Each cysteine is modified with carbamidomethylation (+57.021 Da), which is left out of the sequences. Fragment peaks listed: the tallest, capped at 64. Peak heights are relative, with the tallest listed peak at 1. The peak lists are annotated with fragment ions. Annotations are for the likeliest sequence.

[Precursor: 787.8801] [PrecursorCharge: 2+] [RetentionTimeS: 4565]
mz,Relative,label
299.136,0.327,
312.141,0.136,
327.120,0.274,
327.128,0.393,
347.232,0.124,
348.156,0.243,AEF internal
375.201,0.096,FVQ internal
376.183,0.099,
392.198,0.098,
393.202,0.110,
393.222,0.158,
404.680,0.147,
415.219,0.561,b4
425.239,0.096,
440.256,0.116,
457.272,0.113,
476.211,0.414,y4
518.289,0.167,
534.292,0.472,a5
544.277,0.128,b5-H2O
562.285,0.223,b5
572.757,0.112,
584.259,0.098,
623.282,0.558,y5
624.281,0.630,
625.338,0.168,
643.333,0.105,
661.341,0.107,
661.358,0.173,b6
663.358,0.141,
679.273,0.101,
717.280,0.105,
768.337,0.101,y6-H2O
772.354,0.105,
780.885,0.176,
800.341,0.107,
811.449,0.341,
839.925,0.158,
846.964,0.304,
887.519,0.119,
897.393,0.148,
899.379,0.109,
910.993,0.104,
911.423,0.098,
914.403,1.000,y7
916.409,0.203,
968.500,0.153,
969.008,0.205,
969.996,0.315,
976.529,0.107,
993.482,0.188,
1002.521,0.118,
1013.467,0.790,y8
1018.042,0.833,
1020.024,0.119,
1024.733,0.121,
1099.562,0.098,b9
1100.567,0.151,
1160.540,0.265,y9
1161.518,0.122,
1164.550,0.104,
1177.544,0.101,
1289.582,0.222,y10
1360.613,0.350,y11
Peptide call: TLAEFVQYFGEDR
Estimated confidence: 0.99
PTMs: none
Formula: C72H103N17O23
Theoretical neutral mass: 1573.7413 Da
Mass error: +2.8 ppm
Bonds covered: 7 of 12
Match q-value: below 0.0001
Taxon: Flavobacterium johnsoniae
Precursor neutral mass: 1573.746 Da
Residues the ladder does not order: T1-L2, Q7-Y8, G10-R13

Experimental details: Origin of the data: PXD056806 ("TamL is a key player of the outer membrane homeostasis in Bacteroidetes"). Source organism: Flavobacterium johnsoniae. The sample: medium: CYE medium. Digestion of the proteins employed trypsin. Data acquired on timsTOF Pro.